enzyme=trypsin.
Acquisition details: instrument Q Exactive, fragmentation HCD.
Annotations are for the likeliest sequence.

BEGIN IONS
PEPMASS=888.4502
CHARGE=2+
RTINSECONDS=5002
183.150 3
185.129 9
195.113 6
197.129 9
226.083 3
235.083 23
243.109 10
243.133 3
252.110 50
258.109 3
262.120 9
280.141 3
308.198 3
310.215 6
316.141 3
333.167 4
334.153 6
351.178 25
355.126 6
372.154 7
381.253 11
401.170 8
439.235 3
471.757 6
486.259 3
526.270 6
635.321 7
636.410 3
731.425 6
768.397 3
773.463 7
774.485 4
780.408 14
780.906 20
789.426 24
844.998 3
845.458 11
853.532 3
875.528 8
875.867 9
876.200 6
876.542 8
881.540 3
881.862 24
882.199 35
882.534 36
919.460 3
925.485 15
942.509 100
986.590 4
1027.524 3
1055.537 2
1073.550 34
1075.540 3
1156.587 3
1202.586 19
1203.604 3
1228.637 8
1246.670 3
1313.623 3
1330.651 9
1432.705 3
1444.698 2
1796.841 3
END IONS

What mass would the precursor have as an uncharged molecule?
The expression (m/z − 1.00728) × 2 evaluates to 1774.886 Da.

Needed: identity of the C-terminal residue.
Arginine [R].

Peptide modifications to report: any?
No reportable modification.

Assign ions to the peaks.
y5 at 635.32 | y7 at 845.46 | y8 at 942.51 | y8²⁺ at 471.76 | y9 at 1073.55 | y10 at 1202.59 | y11 at 1330.65 | y12 at 1444.70 | b2 at 185.13 | y8-NH3 at 925.49 | y9-H2O at 1055.54 | y11-NH3 at 1313.62 | internal PPL at 308.20 | internal NQE at 372.15 | internal MPPL at 439.24 | internal PPLMS at 526.27

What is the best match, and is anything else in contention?
LAFNQEMPPLMSIER (0.99)

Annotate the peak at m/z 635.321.
The ion y5 gives the peak at m/z 635.321; it corresponds to the last 5 residues (MSIER), charge 1+.

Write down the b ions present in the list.
b2.

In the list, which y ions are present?
y5, y7, y8, y9, y10, y11 and y12.

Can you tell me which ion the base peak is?
m/z 942.509 is y8: the last 8 residues (PPLMSIER), charge 1+.